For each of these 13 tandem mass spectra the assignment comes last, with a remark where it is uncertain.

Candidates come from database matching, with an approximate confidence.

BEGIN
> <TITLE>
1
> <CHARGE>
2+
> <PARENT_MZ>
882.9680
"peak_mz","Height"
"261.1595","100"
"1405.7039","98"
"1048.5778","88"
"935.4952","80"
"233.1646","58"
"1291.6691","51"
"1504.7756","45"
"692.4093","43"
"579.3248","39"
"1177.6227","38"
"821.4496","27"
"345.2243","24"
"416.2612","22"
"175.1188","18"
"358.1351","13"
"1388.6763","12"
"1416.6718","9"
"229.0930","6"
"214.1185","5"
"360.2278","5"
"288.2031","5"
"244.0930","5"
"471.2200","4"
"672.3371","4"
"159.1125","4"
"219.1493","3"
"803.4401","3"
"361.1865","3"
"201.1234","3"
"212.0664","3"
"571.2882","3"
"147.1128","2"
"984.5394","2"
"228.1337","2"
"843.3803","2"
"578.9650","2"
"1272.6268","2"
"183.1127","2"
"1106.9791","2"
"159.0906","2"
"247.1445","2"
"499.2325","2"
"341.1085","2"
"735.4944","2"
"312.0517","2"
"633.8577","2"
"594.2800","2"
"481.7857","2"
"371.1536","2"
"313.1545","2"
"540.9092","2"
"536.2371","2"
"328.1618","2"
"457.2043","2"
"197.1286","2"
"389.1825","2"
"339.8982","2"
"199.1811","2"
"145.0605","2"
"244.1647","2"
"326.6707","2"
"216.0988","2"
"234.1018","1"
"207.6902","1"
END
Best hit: IFVNNELNELYAGLR
Reliability: 0.99
Modifications: none; Calculated monoisotopic mass: 1763.9206 Da; Precursor mass error: +0.5 ppm; Matched intensity: 92%; Precursor neutral mass: 1763.921 Da
Assigned peaks:
m/z 175.1188: y1
m/z 288.2031: y2
m/z 345.2243: y3
m/z 416.2612: y4
m/z 579.3248: y5
m/z 692.4093: y6
m/z 821.4496: y7
m/z 935.4952: y8
m/z 1048.5778: y9
m/z 1177.6227: y10
m/z 1291.6691: y11
m/z 1405.7039: y12
m/z 1504.7756: y13
m/z 261.1595: b2
m/z 360.2278: b3
m/z 803.4401: y7-H2O
m/z 1388.6763: y12-NH3
m/z 571.2882: b5-NH3
m/z 233.1646: a2
m/z 214.1185: int. VN
m/z 216.0988: int. NE-CO
m/z 219.1493: int. FV-CO
m/z 228.1337: int. LN
m/z 229.0930: int. NN
m/z 244.0930: int. NE
m/z 247.1445: int. FV
m/z 328.1618: int. VNN
m/z 358.1351: int. NNE
m/z 361.1865: int. FVN
m/z 457.2043: int. VNNE
m/z 471.2200: int. NNEL

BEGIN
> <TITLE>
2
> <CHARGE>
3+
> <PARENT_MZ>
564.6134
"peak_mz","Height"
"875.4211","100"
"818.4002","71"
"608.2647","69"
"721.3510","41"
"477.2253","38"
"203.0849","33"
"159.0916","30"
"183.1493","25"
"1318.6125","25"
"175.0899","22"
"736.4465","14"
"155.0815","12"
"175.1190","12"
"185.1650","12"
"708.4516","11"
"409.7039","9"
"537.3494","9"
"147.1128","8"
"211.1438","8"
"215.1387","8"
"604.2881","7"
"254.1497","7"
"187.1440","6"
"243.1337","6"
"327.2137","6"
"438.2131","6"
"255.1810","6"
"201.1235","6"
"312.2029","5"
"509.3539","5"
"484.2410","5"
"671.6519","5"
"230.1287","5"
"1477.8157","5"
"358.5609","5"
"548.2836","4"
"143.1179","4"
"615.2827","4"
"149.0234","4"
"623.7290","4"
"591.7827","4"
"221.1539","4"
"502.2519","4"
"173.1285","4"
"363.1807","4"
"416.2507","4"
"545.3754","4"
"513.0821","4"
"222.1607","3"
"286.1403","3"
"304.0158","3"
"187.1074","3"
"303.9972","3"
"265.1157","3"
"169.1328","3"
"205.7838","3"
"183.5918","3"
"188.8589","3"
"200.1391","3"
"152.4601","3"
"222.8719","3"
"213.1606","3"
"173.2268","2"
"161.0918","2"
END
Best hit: AMASLETIGPLMNGMR
Reliability: 0.99
Modifications: none; Calculated monoisotopic mass: 1690.8205 Da; Precursor mass error: -1.2 ppm; Matched intensity: 65%; Precursor neutral mass: 1690.818 Da
Assigned peaks:
m/z 175.1190: y1
m/z 363.1807: y3
m/z 477.2253: y4
m/z 608.2647: y5
m/z 721.3510: y6
m/z 818.4002: y7
m/z 409.7039: y7++
m/z 875.4211: y8
m/z 438.2131: y8++
m/z 203.0849: b2
m/z 175.0899: a2
m/z 155.0815: int. GP
m/z 173.1285: int. SL-CO
m/z 183.1493: int. PL-CO
m/z 187.1440: int. TI-CO
m/z 201.1235: int. SL
m/z 211.1438: int. PL
m/z 215.1387: int. TI
m/z 243.1337: int. LE

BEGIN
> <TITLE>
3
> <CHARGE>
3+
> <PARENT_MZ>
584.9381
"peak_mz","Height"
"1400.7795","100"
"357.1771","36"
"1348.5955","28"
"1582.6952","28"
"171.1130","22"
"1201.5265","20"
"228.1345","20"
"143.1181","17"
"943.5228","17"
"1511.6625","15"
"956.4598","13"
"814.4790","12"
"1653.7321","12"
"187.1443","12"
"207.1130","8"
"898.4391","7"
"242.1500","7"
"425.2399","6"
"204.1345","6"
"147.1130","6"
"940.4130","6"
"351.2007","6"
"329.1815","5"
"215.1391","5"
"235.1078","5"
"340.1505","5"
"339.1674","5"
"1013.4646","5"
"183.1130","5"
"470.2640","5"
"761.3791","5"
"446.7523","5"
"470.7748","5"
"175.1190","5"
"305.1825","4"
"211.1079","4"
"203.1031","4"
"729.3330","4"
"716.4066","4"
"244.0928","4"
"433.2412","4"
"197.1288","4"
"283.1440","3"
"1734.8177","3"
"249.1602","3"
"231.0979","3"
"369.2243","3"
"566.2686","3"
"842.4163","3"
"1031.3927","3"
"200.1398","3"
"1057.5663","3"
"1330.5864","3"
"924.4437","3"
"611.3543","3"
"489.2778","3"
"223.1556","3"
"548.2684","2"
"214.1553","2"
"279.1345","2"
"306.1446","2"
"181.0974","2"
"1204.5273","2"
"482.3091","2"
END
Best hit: VAAYFGMDHNVDQTGK
Reliability: 0.99
Modifications: none; Calculated monoisotopic mass: 1751.7937 Da; Precursor mass error: -0.7 ppm; Matched intensity: 35%; Precursor neutral mass: 1751.792 Da
Assigned peaks:
m/z 147.1130: y1
m/z 204.1345: y2
m/z 305.1825: y3
m/z 433.2412: y4
m/z 548.2684: y5
m/z 761.3791: y7
m/z 898.4391: y8
m/z 1013.4646: y9
m/z 1201.5265: y11
m/z 1348.5955: y12
m/z 1511.6625: y13
m/z 1582.6952: y14
m/z 1653.7321: y15
m/z 171.1130: b2
m/z 242.1500: b3
m/z 1330.5864: y12-H2O
m/z 143.1181: a2
m/z 214.1553: a3
m/z 306.1446: int. AAY

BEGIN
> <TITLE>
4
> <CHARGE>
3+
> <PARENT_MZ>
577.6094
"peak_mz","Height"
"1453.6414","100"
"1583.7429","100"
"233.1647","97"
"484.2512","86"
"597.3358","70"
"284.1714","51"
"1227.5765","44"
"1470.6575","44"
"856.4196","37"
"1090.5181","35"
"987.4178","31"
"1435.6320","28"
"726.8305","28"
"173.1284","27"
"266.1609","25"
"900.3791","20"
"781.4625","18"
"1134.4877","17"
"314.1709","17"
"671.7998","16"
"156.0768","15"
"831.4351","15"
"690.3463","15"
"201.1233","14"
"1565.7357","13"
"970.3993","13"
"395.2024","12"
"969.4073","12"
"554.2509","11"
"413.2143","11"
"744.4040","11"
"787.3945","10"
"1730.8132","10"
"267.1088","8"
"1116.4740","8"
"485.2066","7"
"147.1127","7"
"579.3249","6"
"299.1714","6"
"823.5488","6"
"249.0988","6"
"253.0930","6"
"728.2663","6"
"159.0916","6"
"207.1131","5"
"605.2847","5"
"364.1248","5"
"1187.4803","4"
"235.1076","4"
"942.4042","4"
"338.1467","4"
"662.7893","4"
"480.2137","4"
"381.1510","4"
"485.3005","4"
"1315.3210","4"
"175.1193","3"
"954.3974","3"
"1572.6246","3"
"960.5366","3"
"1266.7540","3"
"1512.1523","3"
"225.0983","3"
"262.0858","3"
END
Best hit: FLQDHGSDSFLAEHK
Reliability: 0.99
Modifications: none; Calculated monoisotopic mass: 1729.8060 Da; Precursor mass error: +0.2 ppm; Matched intensity: 80%; Precursor neutral mass: 1729.806 Da
Assigned peaks:
m/z 147.1127: y1
m/z 284.1714: y2
m/z 413.2143: y3
m/z 207.1131: y3++
m/z 484.2512: y4
m/z 597.3358: y5
m/z 299.1714: y5++
m/z 744.4040: y6
m/z 831.4351: y7
m/z 1090.5181: y10
m/z 1227.5765: y11
m/z 671.7998: y12++
m/z 1470.6575: y13
m/z 1583.7429: y14
m/z 900.3791: b8
m/z 987.4178: b9
m/z 1134.4877: b10
m/z 266.1609: y2-H2O
m/z 395.2024: y3-H2O
m/z 579.3249: y5-H2O
m/z 605.2847: y11-H2O++
m/z 1453.6414: y13-NH3
m/z 726.8305: y13-H2O++
m/z 1565.7357: y14-H2O
m/z 969.4073: b9-H2O
m/z 970.3993: b9-NH3
m/z 485.2066: b9-H2O++
m/z 1116.4740: b10-H2O
m/z 233.1647: a2
m/z 1730.8132: prec
m/z 225.0983: int. DH-CO
m/z 235.1076: int. SF
m/z 249.0988: int. EH-H2O
m/z 253.0930: int. DH
m/z 267.1088: int. EH
m/z 314.1709: int. LAE
m/z 338.1467: int. AEH
m/z 381.1510: int. QDH

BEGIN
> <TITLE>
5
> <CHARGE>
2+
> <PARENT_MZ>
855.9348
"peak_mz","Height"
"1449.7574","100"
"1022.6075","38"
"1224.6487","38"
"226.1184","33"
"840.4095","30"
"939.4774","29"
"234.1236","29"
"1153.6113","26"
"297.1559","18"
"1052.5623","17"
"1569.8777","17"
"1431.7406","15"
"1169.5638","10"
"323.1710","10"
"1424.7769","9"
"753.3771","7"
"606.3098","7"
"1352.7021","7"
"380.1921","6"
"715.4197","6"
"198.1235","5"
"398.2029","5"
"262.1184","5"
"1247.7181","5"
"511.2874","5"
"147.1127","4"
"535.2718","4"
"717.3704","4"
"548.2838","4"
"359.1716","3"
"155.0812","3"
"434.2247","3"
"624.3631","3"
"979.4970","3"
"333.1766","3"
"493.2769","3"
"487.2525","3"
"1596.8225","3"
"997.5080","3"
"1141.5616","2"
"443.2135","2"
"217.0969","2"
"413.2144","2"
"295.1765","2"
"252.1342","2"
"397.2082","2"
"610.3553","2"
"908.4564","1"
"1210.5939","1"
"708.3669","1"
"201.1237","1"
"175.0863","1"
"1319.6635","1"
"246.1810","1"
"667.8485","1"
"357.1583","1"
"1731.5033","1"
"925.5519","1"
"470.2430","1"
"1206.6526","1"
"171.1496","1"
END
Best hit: NFPQATLVSFATTGEK
Reliability: 0.99
Modifications: none; Calculated monoisotopic mass: 1709.8625 Da; Precursor mass error: -4.3 ppm; Matched intensity: 72%; Precursor neutral mass: 1709.855 Da
Assigned peaks:
m/z 147.1127: y1
m/z 333.1766: y3
m/z 434.2247: y4
m/z 535.2718: y5
m/z 606.3098: y6
m/z 753.3771: y7
m/z 840.4095: y8
m/z 939.4774: y9
m/z 470.2430: y9++
m/z 1052.5623: y10
m/z 1153.6113: y11
m/z 1224.6487: y12
m/z 1352.7021: y13
m/z 1449.7574: y14
m/z 1596.8225: y15
m/z 262.1184: b2
m/z 359.1716: b3
m/z 667.8485: y13-H2O++
m/z 1431.7406: y14-H2O
m/z 234.1236: a2
m/z 198.1235: int. PQ-CO
m/z 226.1184: int. PQ
m/z 297.1559: int. PQA
m/z 398.2029: int. PQAT
m/z 511.2874: int. PQATL
m/z 610.3553: int. PQATLV

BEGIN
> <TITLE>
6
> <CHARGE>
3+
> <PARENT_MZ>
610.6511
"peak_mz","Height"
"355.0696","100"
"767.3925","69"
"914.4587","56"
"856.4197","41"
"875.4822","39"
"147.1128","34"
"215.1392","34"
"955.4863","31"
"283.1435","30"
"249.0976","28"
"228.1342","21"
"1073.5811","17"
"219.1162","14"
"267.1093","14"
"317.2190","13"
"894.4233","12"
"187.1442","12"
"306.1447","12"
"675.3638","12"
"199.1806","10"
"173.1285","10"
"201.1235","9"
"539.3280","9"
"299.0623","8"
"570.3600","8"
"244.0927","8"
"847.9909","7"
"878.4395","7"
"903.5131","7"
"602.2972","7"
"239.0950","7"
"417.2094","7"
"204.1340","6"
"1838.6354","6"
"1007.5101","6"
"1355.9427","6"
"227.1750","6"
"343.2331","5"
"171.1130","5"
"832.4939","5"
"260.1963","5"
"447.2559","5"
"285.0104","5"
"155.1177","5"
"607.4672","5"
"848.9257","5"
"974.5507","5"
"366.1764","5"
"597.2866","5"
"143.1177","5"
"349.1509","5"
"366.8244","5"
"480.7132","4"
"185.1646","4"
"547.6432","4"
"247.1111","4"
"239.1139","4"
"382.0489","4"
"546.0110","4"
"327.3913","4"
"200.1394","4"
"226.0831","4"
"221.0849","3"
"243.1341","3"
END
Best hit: VQQMGVNPTSIDSGVIGK
Reliability: 0.90
Modifications: none; Calculated monoisotopic mass: 1828.9353 Da; Precursor mass error: -2.1 ppm; Matched intensity: 17%; Precursor neutral mass: 1828.931 Da
Assigned peaks:
m/z 147.1128: y1
m/z 204.1340: y2
m/z 317.2190: y3
m/z 675.3638: y7
m/z 875.4822: y9
m/z 1073.5811: y11
m/z 228.1342: b2
m/z 200.1394: a2

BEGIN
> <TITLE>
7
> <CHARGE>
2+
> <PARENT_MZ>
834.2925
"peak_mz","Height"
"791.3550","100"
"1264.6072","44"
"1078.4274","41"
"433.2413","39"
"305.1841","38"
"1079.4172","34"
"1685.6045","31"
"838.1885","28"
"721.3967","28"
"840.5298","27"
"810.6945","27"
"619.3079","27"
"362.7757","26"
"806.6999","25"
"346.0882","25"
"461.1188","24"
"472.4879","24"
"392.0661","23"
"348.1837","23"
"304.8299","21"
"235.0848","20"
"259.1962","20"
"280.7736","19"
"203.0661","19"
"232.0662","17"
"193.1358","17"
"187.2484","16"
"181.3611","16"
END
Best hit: DDDDEDGDGDADGATGK
Reliability: 0.90
Modifications: none; Calculated monoisotopic mass: 1666.5714 Da; Precursor mass error: -0.6 ppm; Matched intensity: 39%; Precursor neutral mass: 1666.570 Da
Assigned peaks:
m/z 305.1841: y3
m/z 433.2413: y5
m/z 619.3079: y7
m/z 791.3550: y9
m/z 1078.4274: y12
m/z 346.0882: b3
m/z 461.1188: b4
m/z 203.0661: a2

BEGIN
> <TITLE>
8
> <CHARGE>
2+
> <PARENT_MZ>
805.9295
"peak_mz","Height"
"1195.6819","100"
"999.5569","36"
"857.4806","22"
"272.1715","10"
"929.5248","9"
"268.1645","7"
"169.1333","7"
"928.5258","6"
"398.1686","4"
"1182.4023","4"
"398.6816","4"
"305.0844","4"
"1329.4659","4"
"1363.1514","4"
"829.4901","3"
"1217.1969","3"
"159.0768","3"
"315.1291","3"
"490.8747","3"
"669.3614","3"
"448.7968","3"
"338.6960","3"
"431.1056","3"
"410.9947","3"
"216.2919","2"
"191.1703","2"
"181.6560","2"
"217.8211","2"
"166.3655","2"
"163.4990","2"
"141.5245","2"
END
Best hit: GEAGTPVAAGTTAAAIPR
Reliability: 0.90
Modifications: none; Calculated monoisotopic mass: 1609.8424 Da; Precursor mass error: +1.3 ppm; Matched intensity: 72%; Precursor neutral mass: 1609.844 Da
Assigned peaks:
m/z 272.1715: y2
m/z 857.4806: y9
m/z 928.5258: y10
m/z 999.5569: y11
m/z 1195.6819: y13
m/z 315.1291: b4
m/z 398.1686: b5-H2O
m/z 159.0768: a2
m/z 268.1645: int. PVA

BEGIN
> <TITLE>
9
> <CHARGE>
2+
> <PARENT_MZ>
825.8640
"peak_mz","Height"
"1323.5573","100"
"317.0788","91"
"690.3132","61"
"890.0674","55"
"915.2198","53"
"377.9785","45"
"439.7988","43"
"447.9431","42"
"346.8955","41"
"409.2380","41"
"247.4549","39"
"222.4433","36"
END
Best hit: AGSLSSEDVDGSQENR
Reliability: 0.60
Next best: something unlisted, 0.40
Precursor neutral mass: 1649.713 Da
Assigned peaks:
m/z 690.3132: y6

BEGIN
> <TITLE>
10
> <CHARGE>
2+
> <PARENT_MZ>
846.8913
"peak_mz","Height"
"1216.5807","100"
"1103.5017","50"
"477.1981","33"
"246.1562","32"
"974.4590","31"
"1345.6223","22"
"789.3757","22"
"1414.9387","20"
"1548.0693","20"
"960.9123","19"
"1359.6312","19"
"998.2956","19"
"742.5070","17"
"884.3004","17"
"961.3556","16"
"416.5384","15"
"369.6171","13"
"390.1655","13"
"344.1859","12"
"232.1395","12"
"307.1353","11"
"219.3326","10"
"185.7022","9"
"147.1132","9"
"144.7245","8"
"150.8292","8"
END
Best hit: SPYELENAGEELDAR
Reliability: 0.90
Modifications: none; Calculated monoisotopic mass: 1691.7639 Da; Precursor mass error: +2.5 ppm; Matched intensity: 55%; Precursor neutral mass: 1691.768 Da
Assigned peaks:
m/z 246.1562: y2
m/z 789.3757: y7
m/z 974.4590: y9
m/z 1103.5017: y10
m/z 1216.5807: y11
m/z 1345.6223: y12
m/z 477.1981: b4
m/z 390.1655: int. PYE

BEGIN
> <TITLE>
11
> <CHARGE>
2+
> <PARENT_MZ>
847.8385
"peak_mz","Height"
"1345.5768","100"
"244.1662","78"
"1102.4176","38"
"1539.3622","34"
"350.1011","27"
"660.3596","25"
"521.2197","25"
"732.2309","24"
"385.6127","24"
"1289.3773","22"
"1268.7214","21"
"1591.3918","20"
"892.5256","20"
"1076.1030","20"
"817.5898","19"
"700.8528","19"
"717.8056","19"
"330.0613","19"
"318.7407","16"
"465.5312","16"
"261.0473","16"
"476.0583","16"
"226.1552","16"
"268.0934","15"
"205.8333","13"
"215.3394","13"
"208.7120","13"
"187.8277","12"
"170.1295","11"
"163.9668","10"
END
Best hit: DSM(+15.99)PTATEGDDEADPK
Reliability: 0.60
Next best: something unlisted, 0.40
Precursor neutral mass: 1693.662 Da
Assigned peaks:
m/z 244.1662: y2
m/z 1345.5768: y13
m/z 350.1011: b3
m/z 226.1552: y2-H2O

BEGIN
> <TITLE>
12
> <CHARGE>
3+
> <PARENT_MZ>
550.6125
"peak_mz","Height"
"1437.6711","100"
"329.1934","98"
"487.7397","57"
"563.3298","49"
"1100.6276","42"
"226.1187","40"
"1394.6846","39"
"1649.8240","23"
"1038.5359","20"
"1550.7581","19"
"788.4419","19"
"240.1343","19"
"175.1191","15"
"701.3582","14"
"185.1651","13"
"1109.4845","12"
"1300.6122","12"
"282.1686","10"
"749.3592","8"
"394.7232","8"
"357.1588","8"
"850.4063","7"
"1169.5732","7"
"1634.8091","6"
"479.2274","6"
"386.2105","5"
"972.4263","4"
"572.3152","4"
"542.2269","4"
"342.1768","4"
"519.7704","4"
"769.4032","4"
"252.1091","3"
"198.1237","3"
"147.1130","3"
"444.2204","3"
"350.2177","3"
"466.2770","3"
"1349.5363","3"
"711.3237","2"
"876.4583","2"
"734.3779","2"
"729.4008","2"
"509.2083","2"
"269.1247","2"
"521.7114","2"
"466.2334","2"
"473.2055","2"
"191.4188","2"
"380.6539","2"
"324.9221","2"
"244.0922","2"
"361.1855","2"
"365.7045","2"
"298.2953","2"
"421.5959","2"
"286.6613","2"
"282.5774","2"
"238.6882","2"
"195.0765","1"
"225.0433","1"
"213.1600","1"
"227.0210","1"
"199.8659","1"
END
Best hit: VLHNEQEVEKDPGR
Reliability: 0.99
Modifications: none; Calculated monoisotopic mass: 1648.8169 Da; Precursor mass error: -0.7 ppm; Matched intensity: 44%; Precursor neutral mass: 1648.816 Da
Assigned peaks:
m/z 175.1191: y1
m/z 329.1934: y3
m/z 444.2204: y4
m/z 572.3152: y5
m/z 286.6613: y5++
m/z 701.3582: y6
m/z 1300.6122: y11
m/z 1437.6711: y12
m/z 1550.7581: y13
m/z 213.1600: b2
m/z 350.2177: b3
m/z 361.1855: b6++
m/z 850.4063: b7
m/z 342.1768: y6-H2O++
m/z 466.2334: b8-H2O++
m/z 185.1651: a2
m/z 1649.8240: prec
m/z 244.0922: int. NE
m/z 252.1091: int. HN
m/z 509.2083: int. HNEQ

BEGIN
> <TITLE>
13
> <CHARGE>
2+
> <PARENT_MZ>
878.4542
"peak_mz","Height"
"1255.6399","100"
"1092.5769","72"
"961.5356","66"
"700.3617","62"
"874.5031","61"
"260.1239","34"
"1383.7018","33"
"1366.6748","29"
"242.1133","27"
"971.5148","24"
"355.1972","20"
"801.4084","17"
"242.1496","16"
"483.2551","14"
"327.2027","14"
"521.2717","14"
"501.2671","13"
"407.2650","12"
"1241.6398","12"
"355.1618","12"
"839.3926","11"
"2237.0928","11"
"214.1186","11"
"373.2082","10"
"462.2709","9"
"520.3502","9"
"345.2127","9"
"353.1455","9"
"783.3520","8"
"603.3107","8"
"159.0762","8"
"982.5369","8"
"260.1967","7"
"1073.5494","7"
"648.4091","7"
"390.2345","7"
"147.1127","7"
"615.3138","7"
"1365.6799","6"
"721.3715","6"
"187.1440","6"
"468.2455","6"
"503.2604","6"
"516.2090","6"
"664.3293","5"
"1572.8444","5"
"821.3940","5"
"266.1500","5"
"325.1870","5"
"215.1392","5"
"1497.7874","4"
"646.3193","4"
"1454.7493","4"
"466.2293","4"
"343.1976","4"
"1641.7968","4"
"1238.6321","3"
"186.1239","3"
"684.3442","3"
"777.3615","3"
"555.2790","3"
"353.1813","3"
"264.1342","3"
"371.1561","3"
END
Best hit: TGTLQYMSPEQLFLK
Reliability: 0.99
Modifications: none; Calculated monoisotopic mass: 1754.8913 Da; Precursor mass error: +1.4 ppm; Matched intensity: 68%; Precursor neutral mass: 1754.894 Da
Assigned peaks:
m/z 147.1127: y1
m/z 260.1967: y2
m/z 407.2650: y3
m/z 520.3502: y4
m/z 648.4091: y5
m/z 874.5031: y7
m/z 961.5356: y8
m/z 1092.5769: y9
m/z 1255.6399: y10
m/z 1383.7018: y11
m/z 159.0762: b2
m/z 260.1239: b3
m/z 373.2082: b4
m/z 501.2671: b5
m/z 664.3293: b6
m/z 390.2345: y3-NH3
m/z 1365.6799: y11-H2O
m/z 1366.6748: y11-NH3
m/z 242.1133: b3-H2O
m/z 355.1972: b4-H2O
m/z 483.2551: b5-H2O
m/z 646.3193: b6-H2O
m/z 777.3615: b7-H2O
m/z 345.2127: a4
m/z 187.1440: int. TL-CO
m/z 215.1392: int. TL
m/z 242.1496: int. LQ
m/z 325.1870: int. TLQ-H2O
m/z 343.1976: int. TLQ
m/z 355.1618: int. PEQ
m/z 468.2455: int. PEQL
m/z 615.3138: int. PEQLF

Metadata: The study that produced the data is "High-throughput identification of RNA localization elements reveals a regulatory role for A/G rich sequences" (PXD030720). Species: Mus musculus. Proteins were proteolysed with trypsin. Data acquired on Q Exactive HF. The software merged each recognised isotope cluster into one peak at charge 1.